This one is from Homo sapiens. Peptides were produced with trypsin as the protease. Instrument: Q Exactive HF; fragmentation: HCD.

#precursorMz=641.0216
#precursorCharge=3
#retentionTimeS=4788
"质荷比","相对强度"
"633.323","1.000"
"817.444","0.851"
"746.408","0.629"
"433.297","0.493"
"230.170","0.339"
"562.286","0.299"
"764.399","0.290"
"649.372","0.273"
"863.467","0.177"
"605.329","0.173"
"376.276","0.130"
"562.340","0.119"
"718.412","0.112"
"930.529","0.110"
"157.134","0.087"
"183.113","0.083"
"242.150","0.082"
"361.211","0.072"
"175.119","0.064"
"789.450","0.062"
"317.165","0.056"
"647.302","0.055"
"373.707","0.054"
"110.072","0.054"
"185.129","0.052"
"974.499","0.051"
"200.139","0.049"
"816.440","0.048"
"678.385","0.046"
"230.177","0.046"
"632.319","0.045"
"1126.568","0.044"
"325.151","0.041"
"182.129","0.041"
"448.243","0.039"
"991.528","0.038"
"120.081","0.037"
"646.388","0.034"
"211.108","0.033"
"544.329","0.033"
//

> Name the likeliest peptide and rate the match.
1. (+229.16)-MSNALAIQVDSEGK(+229.16) (confidence 99%)

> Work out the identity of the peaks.
- 157.134: int AL-CO
- 185.129: int AL
- 230.170: cleaved tag
- 242.150: int IQ
- 361.211: b1
- 376.276: y1
- 433.297: y2
- 448.243: b2
- 544.329: y3-H2O
- 562.286: b3
- 562.340: y3
- 605.329: a4
- 633.323: b4
- 649.372: y4
- 718.412: a5
- 746.408: b5
- 764.399: y5
- 789.450: a6
- 817.444: b6
- 863.467: y6
- 930.529: b7
- 974.499: y7-NH3
- 991.528: y7

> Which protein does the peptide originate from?
SNW domain-containing protein 1 (SNW1, Q13573), residues 82 to 95.

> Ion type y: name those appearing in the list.
y1, y2, y3, y4, y5, y6 and y7.

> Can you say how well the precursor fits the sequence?
The error is +2.0 ppm relative to the theoretical m/z of 641.0203.